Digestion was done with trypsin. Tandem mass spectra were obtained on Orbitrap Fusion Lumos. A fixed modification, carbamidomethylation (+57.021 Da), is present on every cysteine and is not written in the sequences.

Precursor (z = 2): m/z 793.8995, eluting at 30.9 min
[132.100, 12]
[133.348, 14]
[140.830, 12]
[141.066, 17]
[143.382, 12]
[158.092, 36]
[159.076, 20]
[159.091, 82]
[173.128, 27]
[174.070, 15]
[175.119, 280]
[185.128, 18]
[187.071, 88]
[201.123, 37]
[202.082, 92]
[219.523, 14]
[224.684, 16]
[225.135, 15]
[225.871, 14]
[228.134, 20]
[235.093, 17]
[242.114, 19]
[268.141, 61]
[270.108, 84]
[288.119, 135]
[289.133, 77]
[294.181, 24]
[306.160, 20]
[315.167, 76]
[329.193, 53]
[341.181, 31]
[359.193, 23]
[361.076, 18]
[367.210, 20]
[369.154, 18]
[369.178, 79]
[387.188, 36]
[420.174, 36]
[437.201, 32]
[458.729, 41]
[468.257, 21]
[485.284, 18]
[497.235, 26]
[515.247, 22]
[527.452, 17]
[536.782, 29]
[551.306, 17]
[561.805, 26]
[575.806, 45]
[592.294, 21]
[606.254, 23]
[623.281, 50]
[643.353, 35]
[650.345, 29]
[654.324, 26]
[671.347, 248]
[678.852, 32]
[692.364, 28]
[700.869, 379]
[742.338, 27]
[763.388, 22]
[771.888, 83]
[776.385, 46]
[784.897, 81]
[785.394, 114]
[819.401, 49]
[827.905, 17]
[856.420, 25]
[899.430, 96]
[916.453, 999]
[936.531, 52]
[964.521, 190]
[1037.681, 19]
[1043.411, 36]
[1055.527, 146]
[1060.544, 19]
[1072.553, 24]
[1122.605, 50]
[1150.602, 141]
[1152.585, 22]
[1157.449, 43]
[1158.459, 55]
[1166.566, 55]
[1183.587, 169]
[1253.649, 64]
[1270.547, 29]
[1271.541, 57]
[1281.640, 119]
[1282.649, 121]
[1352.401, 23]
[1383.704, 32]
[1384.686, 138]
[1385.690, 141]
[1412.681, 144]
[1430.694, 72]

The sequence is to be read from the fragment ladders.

With m/z 793.8995 and charge 2+, the precursor has a neutral mass of 1585.784 Da.

y fragments, read from the C-terminus, starting with one water and one proton (19.018):
y1 175.119: +156.101 = R
y2 306.160: +131.041 = M
y3 437.201: +131.041 = M
y4 623.281: +186.080 = W
y6 819.401: +196.120 = maybe P + V; order not shown
y7 916.453: +97.052 = P
y8 1072.553: +156.100 = R
Whole peptide (MH+) minus the last y ion: 514.24 = a gap, left open

b-ion ladder, read starting at the N-terminus, from a single proton (1.007):
b ion 187.071: +186.064 = maybe W, or A + D, or E + G; order not shown
b ion 288.119: +101.048 = T
b ion 387.188: +99.069 = V
b ion 515.247: +128.059 = Q
b ion 671.347: +156.100 = R
b ion 964.521: +293.174 = maybe H + R; order not shown
b ion 1150.602: +186.081 = W
b ion 1281.640: +131.038 = M
b ion 1412.681: +131.041 = M
From the end of the b ladder to the whole peptide (MH+, less water): 156.10 = R

What the steps support is (186.064 Da)TVQRP(196.120 Da)WMMR; they leave the rest open.

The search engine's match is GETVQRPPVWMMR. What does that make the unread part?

186.064 Da is GE, whose residues add up to 186.064.
196.120 Da is PV, whose residues add up to 196.121.
The peptide's calculated mass is 1585.786 Da.

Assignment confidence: 0.99
Peak identities:
y1-NH3: 158.092
a2: 159.076
imm(W): 159.091
int. TV-CO: 173.128
y1: 175.119
b2: 187.071
int. TV: 201.123
int. VQ: 228.134
b3-H2O: 270.108
b3: 288.119
y2-NH3: 289.133
int. PPV: 294.181
y2: 306.160
a4: 359.193
b4-H2O: 369.178
b4: 387.188
y3-NH3: 420.174
y3: 437.201
y7^2: 458.729
int. TVQR: 485.284
b5-H2O: 497.235
b5: 515.247
y8^2: 536.782
b10^2: 575.806
y9-NH3^2: 592.294
y4-NH3: 606.254
y4: 623.281
a6: 643.353
y10^2: 650.345
b6-NH3: 654.324
b6: 671.347
y11^2: 700.869
int. PPVWMM: 742.338
p-H2O^2: 784.897
p-NH3^2: 785.394
y6: 819.401
y7-NH3: 899.430
y7: 916.453
a9: 936.531
b9: 964.521
y8-NH3: 1055.527
y8: 1072.553
a10: 1122.605
b10: 1150.602
y9-NH3: 1183.587
a11: 1253.649
b11: 1281.640
y10-NH3: 1282.649
y11-NH3: 1383.704
a12: 1384.686
a12 isotope: 1385.690
b12: 1412.681